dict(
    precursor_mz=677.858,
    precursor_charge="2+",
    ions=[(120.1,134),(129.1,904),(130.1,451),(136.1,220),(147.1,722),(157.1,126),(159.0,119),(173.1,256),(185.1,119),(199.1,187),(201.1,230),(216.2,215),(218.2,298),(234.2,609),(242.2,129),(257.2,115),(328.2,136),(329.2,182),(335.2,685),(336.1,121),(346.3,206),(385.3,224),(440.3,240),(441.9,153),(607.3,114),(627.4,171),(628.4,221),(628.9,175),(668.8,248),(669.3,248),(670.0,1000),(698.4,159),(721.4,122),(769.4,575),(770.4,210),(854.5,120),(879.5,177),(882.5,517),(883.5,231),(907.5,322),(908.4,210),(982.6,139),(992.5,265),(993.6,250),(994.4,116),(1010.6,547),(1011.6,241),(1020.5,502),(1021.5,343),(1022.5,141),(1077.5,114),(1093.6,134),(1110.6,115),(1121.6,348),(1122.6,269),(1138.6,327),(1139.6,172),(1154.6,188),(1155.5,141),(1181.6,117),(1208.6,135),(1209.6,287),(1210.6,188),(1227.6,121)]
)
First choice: VTSYRNWITSK - 99%
Calculated monoisotopic mass: 1353.7041 Da | Backbone bonds with an ion: 8 of 10 | From protein: Transmembrane protease serine 11B (TMPRSS11B, Q86T26) | Position in protein: 403-413 | Stretches of unproven order: S3-R5
Identified fragments: 147.1: y1; 234.2: y2; 335.2: y3; 1154.6: y9; 628.4: y10++; 201.1: b2; 607.3: b5; 721.4: b6; 907.5: b7; 1020.5: b8; 1121.6: b9; 1208.6: b10; 129.1: y1-H2O; 216.2: y2-H2O; 173.1: a2; 879.5: a7; 992.5: a8; 1093.6: a9; 668.8: precursor-H2O++; 136.1: imm(Y); 159.0: imm(W); 908.4: b7 13C; 1021.5: b8 13C; 1122.6: b9 13C; 1155.5: y9 13C

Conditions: Sampled organism(s): Homo sapiens. ThinPrep cell pellet lysed in RapiGest, sonicated, reduced, alkylated and trypsin-digested; nanoLC on PepMap C18 with 30 min gradient; DDA top-speed HCD on Orbitrap Fusion or Fusion Lumos; Mascot search. Conditions of this sample: material: cervical cytology cells (ThinPrep liquid-based sample); method: Orbitrap Fusion, DDA. Proteolysis: trypsin. Low-resolution MS/MS; allow 0.5 m/z on fragment masses.